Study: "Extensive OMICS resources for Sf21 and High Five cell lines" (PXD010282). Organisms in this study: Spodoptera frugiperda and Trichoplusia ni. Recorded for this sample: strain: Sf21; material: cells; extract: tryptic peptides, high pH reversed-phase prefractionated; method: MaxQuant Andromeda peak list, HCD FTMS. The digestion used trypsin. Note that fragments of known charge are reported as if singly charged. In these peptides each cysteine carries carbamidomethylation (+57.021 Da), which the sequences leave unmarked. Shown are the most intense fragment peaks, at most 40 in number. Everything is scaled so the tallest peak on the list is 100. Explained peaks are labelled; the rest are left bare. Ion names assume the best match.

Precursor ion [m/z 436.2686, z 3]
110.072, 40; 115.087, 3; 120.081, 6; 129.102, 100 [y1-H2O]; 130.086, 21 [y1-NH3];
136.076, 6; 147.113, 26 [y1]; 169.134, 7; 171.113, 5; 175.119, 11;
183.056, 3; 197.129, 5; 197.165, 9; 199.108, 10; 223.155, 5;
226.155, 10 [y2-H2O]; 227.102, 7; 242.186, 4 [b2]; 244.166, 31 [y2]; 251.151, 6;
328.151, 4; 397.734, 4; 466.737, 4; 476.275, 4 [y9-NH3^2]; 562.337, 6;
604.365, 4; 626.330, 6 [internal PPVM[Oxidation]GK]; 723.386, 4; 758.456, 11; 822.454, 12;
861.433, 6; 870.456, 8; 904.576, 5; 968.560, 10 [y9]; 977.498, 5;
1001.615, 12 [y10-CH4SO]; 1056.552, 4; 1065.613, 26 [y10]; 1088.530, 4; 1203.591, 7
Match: KIPPVM[Oxidation]GKPVPK
Confidence: probable, 90%
Modifications: oxidation on M6; Elemental formula: C61H107N15O14S; Monoisotopic mass: 1305.7843 Da; Share of listed intensity explained: 54%; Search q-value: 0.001; Observed mass: 1305.784 Da; Order not shown by the fragments: K1-I2, P4-V10